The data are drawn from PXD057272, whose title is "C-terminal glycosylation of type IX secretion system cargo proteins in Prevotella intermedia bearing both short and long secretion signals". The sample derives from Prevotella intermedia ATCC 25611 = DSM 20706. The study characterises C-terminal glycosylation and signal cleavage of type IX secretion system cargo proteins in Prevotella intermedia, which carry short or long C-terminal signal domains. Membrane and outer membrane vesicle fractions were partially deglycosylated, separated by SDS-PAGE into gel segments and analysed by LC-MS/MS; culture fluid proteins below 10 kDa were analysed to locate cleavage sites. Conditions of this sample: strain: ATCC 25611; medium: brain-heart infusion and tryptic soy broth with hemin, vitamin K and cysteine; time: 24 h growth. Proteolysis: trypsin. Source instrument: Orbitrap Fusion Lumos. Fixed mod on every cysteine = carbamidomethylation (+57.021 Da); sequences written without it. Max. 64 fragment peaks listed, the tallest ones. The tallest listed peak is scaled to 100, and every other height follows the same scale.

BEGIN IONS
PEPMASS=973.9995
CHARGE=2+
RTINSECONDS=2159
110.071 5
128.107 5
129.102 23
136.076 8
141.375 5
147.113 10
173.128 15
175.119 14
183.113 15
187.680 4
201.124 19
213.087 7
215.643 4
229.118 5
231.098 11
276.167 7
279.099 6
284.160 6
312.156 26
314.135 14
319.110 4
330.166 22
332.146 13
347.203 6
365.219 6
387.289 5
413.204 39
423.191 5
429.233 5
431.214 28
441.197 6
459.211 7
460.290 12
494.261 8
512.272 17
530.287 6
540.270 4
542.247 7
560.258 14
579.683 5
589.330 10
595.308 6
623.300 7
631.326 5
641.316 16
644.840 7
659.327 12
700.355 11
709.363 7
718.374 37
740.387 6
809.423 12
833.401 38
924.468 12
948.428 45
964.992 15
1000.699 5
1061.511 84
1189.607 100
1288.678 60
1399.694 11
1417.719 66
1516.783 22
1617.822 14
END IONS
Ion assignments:
| m/z | ion |
|---|---|
| 1189.607 | y10 |
| 1061.511 | y9 |
| 1417.719 | y12 |
| 1288.678 | y11 |
| 948.428 | y8 |
| 413.204 | b4-H2O |
| 833.401 | y7 |
| 718.374 | y6 |
| 431.214 | b4 |
| 312.156 | b3-H2O |
| 330.166 | b3 |
| 1516.783 | y13 |
| 201.124 | b2 |
| 512.272 | b5-H2O |
| 641.316 | b6-H2O |
| 964.992 | prec-H2O^2+ |
| 173.128 | a2 |
| 183.113 | b2-H2O |
| 314.135 | int(TET-H2O) |
| 175.119 | y1 |
| 1617.822 | y14 |
| 332.146 | int(TET) |
| 809.423 | y14^2+ |
| 924.468 | y16^2+ |
| 659.327 | b6 |
| 460.290 | y4 |
| 231.098 | int(TE) |
| 589.330 | y5 |
| 709.363 | y12^2+ |
| 276.167 | y2 |
| 459.211 | int(ETVE) |
| 213.087 | int(TE-H2O) |
| 644.840 | y11^2+ |
| 347.203 | y3 |
| 740.387 | b7-H2O |
| 530.287 | b5 |
| 595.308 | y10^2+ |
| 429.233 | int(TVEV) |
| 229.118 | int(VE) |
Candidates, best first:
1. VTETVEVKLDDEELATR	99%
PTMs: none; Formula: C82H139N21O33; Calculated monoisotopic mass: 1945.9844 Da; Mass error: +0.0 ppm; Backbone bonds with an ion: 16 of 16; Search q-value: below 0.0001; Protein match: Peptide chain release factor 3 (prfC, A0A2M8TSS5); Protein positions: 194-210; Taxon: Prevotella intermedia; Residues the ladder does not order: none